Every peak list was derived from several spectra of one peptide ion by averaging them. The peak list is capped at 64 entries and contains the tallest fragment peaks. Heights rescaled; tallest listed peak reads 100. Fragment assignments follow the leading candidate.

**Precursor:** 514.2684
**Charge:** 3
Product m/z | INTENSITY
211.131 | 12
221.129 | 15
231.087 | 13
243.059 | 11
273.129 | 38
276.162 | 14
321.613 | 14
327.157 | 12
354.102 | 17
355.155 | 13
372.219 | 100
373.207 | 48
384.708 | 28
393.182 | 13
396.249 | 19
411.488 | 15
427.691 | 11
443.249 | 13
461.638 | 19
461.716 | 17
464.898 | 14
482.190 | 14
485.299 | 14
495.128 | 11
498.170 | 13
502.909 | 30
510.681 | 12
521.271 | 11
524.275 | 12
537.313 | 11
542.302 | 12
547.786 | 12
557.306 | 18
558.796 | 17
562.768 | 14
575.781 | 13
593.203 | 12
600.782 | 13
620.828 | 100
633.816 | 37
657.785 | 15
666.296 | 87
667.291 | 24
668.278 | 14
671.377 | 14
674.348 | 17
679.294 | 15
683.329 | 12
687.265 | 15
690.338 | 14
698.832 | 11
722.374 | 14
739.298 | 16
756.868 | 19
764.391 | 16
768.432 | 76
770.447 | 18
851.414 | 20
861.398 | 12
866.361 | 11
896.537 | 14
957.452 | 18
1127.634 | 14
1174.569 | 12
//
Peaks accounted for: a2 (273.13); y3 (372.22); y6++ (384.71); y4 (485.30); y9-NH3++ (547.79); y10++ (620.83); b10++ (633.82); y5 (671.38); y6 (768.43); y7 (896.54)
Potential peptides:
* NWETNKPWLPQK: 99%
PTMs: none

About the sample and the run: The sample under study is from Zea mays. Precursor fragmentation: CID.